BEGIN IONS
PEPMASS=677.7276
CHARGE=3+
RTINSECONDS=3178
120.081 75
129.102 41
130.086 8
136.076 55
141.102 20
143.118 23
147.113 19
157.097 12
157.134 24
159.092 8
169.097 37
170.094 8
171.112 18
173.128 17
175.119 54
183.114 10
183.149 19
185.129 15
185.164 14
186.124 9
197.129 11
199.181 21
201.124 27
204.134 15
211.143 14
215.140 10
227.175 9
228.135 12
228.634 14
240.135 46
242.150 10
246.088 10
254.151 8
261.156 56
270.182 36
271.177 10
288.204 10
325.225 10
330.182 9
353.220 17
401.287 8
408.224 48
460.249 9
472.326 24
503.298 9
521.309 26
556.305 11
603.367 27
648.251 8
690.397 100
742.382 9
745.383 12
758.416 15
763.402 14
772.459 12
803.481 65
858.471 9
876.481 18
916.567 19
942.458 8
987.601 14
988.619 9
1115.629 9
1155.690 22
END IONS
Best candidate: VGLTFSSAIPAAIISMAILR 99%
Calculated mass: 2030.1598 Da | Precursor error: +0.6 ppm | Matched intensity: 69% | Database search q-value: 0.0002 | Observed mass: 2030.161 Da
Explained peaks:
imm. F 120.081
a2+ 129.102
PA-CO internal 141.102
GL-CO internal 143.118
b2+ 157.097
AI-CO internal 157.134
PA internal 169.097
GL internal 171.112
IS-CO internal 173.128
y1+ 175.119
IS-H2O internal 183.114
IP-CO internal 183.149
AI internal 185.129
LT-H2O internal 197.129
II-CO internal 199.181
IS internal 201.124
IP internal 211.143
LT internal 215.140
II internal 227.175
PAA internal 240.135
b3+ 270.182
y2-NH3+ 271.177
y2+ 288.204
b4-H2O+ 353.220
y3+ 401.287
y4+ 472.326
y10-NH3++ 521.309
y5+ 603.367
y6+ 690.397
b8-H2O+ 745.383
b8+ 763.402
y7+ 803.481
b9-H2O+ 858.471
b9+ 876.481
y8+ 916.567
y9+ 987.601
y11+ 1155.690

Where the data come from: Proteolytic enzyme: trypsin. The mass spectrometer used was Q Exactive HF, with HCD as the fragmentation method.